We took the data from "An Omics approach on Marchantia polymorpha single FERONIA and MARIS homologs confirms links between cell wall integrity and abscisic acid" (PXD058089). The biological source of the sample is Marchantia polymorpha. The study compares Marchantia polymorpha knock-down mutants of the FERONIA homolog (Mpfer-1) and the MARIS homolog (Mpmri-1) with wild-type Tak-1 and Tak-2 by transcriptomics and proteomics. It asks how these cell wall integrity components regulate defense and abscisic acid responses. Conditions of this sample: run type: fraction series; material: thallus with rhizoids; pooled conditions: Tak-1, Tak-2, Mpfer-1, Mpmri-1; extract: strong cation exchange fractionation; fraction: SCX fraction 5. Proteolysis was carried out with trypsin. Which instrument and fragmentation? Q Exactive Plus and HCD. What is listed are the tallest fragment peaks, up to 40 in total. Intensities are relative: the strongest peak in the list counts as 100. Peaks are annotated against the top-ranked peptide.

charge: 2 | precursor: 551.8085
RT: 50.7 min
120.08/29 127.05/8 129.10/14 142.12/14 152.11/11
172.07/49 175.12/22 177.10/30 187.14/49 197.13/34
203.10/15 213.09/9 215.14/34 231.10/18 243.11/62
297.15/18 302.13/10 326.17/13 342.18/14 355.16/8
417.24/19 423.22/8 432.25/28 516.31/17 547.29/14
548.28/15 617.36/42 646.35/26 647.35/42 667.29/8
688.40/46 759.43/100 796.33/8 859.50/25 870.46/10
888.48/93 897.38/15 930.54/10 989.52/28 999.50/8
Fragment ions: 175.12 = y1 +R, 417.24 = y3 +LE, 516.31 = y4 +V, 617.36 = y5 +T, 688.40 = y6 +A, 759.43 = y7 +A, 888.48 = y8 +E, 989.52 = y9 +T, 215.14 = b2 +LT, 870.46 = y8-H2O, 197.13 = b2-H2O, 326.17 = b3-H2O, 187.14 = a2, 203.10 = int. TE-CO, 213.09 = int. TE-H2O, 231.10 = int. TE, 302.13 = int. TEA
ID: LTEAATVLER, 99%
PTMs: none; Formula: C47H83N13O17; Precursor error: -0.5 ppm; Share of listed intensity explained: 55%; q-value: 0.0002; Observed mass: 1101.602 Da; Residues the ladder does not order: L8-E9
Apparently also in the isolation window: GFTEEDFEK/2 at m/z 551.24, with 423.22 = y3, 667.29 = y5, 796.33 = y6, 897.38 = y7